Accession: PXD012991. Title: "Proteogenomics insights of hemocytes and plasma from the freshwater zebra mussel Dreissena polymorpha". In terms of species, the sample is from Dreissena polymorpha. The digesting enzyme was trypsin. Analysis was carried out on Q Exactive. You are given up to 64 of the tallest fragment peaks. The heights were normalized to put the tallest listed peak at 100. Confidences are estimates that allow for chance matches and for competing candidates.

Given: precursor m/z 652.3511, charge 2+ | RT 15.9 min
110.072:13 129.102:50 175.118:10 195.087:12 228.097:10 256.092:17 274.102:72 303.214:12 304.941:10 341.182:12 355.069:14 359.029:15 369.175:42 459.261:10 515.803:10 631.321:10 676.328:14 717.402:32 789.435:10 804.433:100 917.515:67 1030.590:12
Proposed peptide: DGTILSGGGKDRK
Confidence in the match: probable
Modifications: none
Formula: C53H94N18O20
Mass error: -1.2 ppm
Intensity explained: 77%
Backbone bonds with an ion: 5 of 12
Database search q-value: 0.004
Protein: Echinoderm microtubule-associated protein-like 2 (DPMN_101980, A0A9D4LKE9)
Protein positions: 479-491
Stretches of unproven order: D1-T3, G7-D11, R12-K13
Peak labels:
- y2, 303.21
- y7, 717.40
- y8, 804.43
- y9, 917.52
- y9^2, 459.26
- y10, 1030.59
- y10^2, 515.80
- b3, 274.10
- y1-18, 129.10
- b3-18, 256.09
- b4-18, 369.18